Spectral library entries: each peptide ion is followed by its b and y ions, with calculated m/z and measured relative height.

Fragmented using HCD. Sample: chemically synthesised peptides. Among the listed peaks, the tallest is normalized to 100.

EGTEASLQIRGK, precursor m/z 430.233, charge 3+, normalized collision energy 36
147.113	7	y1
187.071	5	b2
204.134	6	y2
237.163	1	y4^2+
288.119	2	b3
301.193	7	y5^2+
357.735	14	y6^2+
360.235	20	y3
401.251	17	y7^2+
436.769	10	y8^2+
473.319	52	y4
501.291	3	y9^2+
601.378	100	y5
714.462	26	y6
801.494	27	y7
872.531	14	y8
1001.574	2	y9

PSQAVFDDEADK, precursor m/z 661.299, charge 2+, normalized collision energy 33
147.113	18	y1
185.092	37	b2
262.140	19	y2
313.151	41	b3
333.177	24	y3
384.188	64	b4
420.175	4	y7^2+
462.219	27	y4
483.256	18	b5
569.257	3	y10^2+
577.246	32	y5
630.325	3	b6
692.273	35	y6
745.352	5	b7
839.342	100	y7
860.378	4	b8
938.410	62	y8
1009.447	70	y9
1137.506	13	y10
1224.538	52	y11

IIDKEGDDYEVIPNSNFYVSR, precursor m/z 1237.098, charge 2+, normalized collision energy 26
175.119	2	y1
227.175	1	b2
262.151	4	y2
342.202	1	b3
361.219	2	y3
470.297	3	b4
524.283	3	y4
599.340	7	b5
656.361	2	b6
671.351	1	y5
771.388	8	b7
785.394	3	y6
872.426	2	y7
886.415	13	b8
986.469	2	y8
1049.479	7	b9
1066.500	10	y18^2+
1083.522	100	y9
1124.014	6	y19^2+
1178.521	7	b10
1180.556	2	y20^2+
1196.606	22	y10
1277.590	15	b11
1295.674	9	y11
1390.674	40	b12
1424.717	6	y12
1487.726	1	b13
1587.780	8	y13
1702.807	4	y14
1802.844	1	b16
1817.834	1	y15
1874.856	5	y16
1949.913	1	b17

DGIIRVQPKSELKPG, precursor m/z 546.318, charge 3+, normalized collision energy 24
173.056	2	b2
173.092	100	y2
278.166	1	b5^2+
286.140	7	b3
301.187	2	y3
315.676	1	y6^2+
391.730	4	b7^2+
414.271	3	y4
428.250	11	y8^2+
440.256	2	b8^2+
504.303	2	b9^2+
541.814	1	y10^2+
543.314	2	y5
547.819	3	b10^2+
555.325	13	b5
612.341	9	b11^2+
619.864	3	y11^2+
630.346	14	y6
654.393	4	b6
668.883	9	b12^2+
676.406	13	y12^2+
732.930	93	b13^2+
782.452	20	b7
855.493	4	y8
1007.600	1	b9
1336.758	1	b12

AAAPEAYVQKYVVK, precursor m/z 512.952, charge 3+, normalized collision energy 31
143.081	81	b2
147.113	20	y1
173.128	1	y3^2+
214.119	17	b3
246.181	17	y2
311.171	1	b4
318.708	1	y5^2+
345.250	6	y3
432.271	2	y7^2+
440.214	1	b5
508.313	13	y4
513.803	4	y8^2+
549.321	18	y9^2+
613.843	22	y10^2+
636.408	11	y5
662.369	100	y11^2+
674.314	1	b7
697.888	30	y12^2+
733.406	5	y13^2+
764.466	15	y6
863.535	17	y7
1026.598	13	y8
1097.635	17	y9
1226.678	7	y10
1323.731	1	y11

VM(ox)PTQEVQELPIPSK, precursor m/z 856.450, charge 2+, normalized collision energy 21
147.113	1	y1
234.145	1	y2
247.111	35	b2
331.198	36	y3
344.164	1	b3
444.282	1	y4
445.212	2	b4
541.334	16	y5
573.270	2	b5
634.348	1	y11^2+
654.419	4	y6
684.872	1	y12^2+
702.313	3	b6
733.398	100	y13^2+
783.461	2	y7
801.381	3	b7
806.916	5	y14^2+
911.520	4	y8
929.440	2	b8
1010.588	4	y9
1058.482	3	b9
1139.631	4	y10
1171.566	11	b10
1267.689	3	y11
1368.737	1	y12
1381.703	13	b12
1465.790	43	y13
1565.788	1	b14

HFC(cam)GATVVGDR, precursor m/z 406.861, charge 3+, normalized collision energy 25
175.119	22	y1
223.622	8	y4^2+
273.156	2	y5^2+
285.135	8	b2
337.639	8	b6^2+
347.167	70	y3
445.165	7	b3
446.236	100	y4
502.187	17	b4
545.304	25	y5
573.224	27	b5
646.352	8	y6
674.271	30	b6
773.340	15	b7

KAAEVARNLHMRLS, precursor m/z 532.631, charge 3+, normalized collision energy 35
106.050	4	y1
110.071	4	imm. H
200.139	3	b2
271.176	1	b3
322.171	1	y5^2+
363.716	1	b7^2+
375.235	2	y3
378.713	1	y6^2+
400.219	1	b4
420.738	1	b8^2+
435.734	1	y7^2+
499.287	1	b5
506.276	4	y4
513.785	1	y8^2+
549.303	5	y9^2+
598.838	15	y10^2+
611.330	1	b11^2+
643.334	4	y5
663.359	13	y11^2+
698.878	64	y12^2+
734.396	100	y13^2+
756.419	1	y6
870.461	2	y7

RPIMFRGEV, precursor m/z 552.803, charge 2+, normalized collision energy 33
118.086	13	y1
254.161	3	b2
367.245	7	b3
401.231	26	b6^2+
429.742	5	b7^2+
474.752	11	y8^2+
494.263	30	b8^2+
498.286	14	b4
607.320	5	y5
645.354	22	b5
738.360	24	y6
851.444	19	y7
948.497	100	y8

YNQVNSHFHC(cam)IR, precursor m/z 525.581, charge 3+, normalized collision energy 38
175.119	42	y1
278.114	19	b2
288.203	8	y2
435.214	28	y6^2+
448.234	39	y3
478.730	8	y7^2+
535.751	19	y8^2+
585.285	100	y9^2+
585.293	100	y4
706.336	6	y11^2+
732.361	82	y5
869.420	26	y6
956.452	25	y7
1070.495	31	y8
1169.563	17	y9